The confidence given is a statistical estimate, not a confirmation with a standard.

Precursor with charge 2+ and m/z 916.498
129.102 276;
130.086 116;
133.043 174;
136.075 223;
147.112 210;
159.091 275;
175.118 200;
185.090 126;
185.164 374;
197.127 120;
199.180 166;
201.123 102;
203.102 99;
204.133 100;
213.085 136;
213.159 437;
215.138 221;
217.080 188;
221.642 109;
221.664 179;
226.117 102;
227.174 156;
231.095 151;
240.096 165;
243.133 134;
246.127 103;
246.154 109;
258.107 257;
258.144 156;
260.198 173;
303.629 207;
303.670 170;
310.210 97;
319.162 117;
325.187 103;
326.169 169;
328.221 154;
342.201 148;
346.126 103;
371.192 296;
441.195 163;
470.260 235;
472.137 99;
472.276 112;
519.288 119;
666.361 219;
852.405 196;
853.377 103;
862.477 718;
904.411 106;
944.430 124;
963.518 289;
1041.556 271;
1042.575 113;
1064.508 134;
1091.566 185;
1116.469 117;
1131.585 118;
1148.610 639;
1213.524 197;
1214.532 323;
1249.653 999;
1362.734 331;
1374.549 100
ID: VLEQLTGQTPVFSK(+58.01)AR
ID confidence: moderate, 75%
Alternatives: nothing close
Assigned peaks: y1 = 175.118, a2 = 185.164, b2 = 213.159, y2 = 246.154, b3 = 342.201, internal LEQ = 371.192, b4 = 470.260, y4 = 519.288, y5 = 666.361, y7 = 862.477, y8 = 963.518, y10-NH3 = 1131.585, y10 = 1148.610, y11 = 1249.653, y12 = 1362.734

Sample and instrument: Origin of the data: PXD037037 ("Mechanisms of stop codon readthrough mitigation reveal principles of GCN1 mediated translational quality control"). Species in the dataset: Caenorhabditis elegans and Homo sapiens. Enzymatic digestion was performed using trypsin. Spectra from Q Exactive HF, fragmentation method HCD.